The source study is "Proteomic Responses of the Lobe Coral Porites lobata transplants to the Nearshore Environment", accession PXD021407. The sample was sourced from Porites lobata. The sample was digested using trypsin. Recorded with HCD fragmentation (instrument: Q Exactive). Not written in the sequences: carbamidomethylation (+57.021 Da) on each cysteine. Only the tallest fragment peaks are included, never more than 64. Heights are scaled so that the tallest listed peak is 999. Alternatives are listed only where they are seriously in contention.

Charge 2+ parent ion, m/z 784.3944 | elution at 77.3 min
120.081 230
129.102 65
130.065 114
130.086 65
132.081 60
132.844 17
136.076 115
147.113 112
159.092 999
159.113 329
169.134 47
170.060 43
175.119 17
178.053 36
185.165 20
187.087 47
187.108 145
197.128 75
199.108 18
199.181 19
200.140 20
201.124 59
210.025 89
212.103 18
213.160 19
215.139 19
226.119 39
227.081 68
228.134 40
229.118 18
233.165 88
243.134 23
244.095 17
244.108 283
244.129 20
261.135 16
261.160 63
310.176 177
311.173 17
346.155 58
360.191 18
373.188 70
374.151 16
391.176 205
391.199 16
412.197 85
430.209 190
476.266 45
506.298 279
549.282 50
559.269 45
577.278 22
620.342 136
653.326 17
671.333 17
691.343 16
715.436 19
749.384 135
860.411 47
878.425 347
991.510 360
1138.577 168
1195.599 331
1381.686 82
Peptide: SVWGFIEENPVYK
Confidence in the match: 0.99
Modifications: none
Calculated mass: 1566.7718 Da
Error: +1.5 ppm
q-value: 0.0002
Protein match: Glutamate dehydrogenase (PLOB_00004696, A0ABN8N6Z8)
Precursor neutral mass: 1566.774 Da
Annotated peaks: 120.081 immonium F; 129.102 y_1-18; 130.086 y_1-17; 136.076 immonium Y; 147.113 y_1; 159.092 immonium W; 159.113 a_2; 169.134 int PV-28; 187.108 b_2; 197.128 int PV; 212.103 int NP; 215.139 int IE-28; 233.165 int FI-28; 243.134 int IE; 244.095 int EN; 244.108 int WG; 261.160 int FI; 310.176 y_2; 311.173 int NPV; 360.191 int PVY; 373.188 b_3; 391.176 int WGF; 412.197 b_4-18; 430.209 b_4; 506.298 y_4; 549.282 a_5; 559.269 b_5-18; 577.278 b_5; 620.342 y_5; 691.343 y_11^2+; 749.384 y_6; 860.411 y_7-18; 878.425 y_7; 991.510 y_8; 1138.577 y_9; 1195.599 y_10; 1381.686 y_11